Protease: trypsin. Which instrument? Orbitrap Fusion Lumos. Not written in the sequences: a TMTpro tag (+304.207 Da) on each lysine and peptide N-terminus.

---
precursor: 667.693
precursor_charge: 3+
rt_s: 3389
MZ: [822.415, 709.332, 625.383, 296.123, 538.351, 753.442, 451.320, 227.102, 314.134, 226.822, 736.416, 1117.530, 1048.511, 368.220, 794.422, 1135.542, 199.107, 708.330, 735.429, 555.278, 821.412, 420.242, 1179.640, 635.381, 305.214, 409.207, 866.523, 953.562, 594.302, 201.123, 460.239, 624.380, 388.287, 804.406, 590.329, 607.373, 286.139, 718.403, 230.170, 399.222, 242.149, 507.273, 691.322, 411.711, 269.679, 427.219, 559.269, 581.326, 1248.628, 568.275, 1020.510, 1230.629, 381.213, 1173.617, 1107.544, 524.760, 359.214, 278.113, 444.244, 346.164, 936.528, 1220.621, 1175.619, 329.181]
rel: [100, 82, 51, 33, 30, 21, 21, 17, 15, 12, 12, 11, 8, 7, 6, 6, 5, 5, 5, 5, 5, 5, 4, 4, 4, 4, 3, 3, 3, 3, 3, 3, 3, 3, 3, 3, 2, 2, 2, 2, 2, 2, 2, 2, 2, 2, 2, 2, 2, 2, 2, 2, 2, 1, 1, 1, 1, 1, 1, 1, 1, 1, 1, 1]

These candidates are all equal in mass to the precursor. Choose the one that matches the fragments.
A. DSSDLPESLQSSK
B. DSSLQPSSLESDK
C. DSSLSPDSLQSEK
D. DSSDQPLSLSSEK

A = DSSDLPESLQSSK.

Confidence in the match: 0.99
Matched peaks: 822.415 -> b5, 709.332 -> b4, 625.383 -> y3, 296.123 -> internal PES-H2O, 538.351 -> y2, 753.442 -> y4, 451.320 -> y1, 227.102 -> internal PE, 314.134 -> internal PES, 736.416 -> y4-NH3, 1117.530 -> b8-H2O, 1048.511 -> b7, 368.220 -> y4-H2O++, 794.422 -> a5, 1135.542 -> b8, 199.107 -> internal PE-CO, 735.429 -> y4-H2O, 555.278 -> internal PESLQ, 420.242 -> b1, 305.214 -> tag ion, 866.523 -> y5, 953.562 -> y6, 594.302 -> b3, 201.123 -> internal SL, 804.406 -> b5-H2O, 590.329 -> y8++, 607.373 -> y3-H2O, 242.149 -> internal LQ, 507.273 -> b2, 691.322 -> b4-H2O, 269.679 -> y2++, 427.219 -> internal LPES, 581.326 -> y8-H2O++, 1248.628 -> b9, 1020.510 -> a7, 1107.544 -> a8, 936.528 -> y6-NH3, 329.181 -> internal SLQ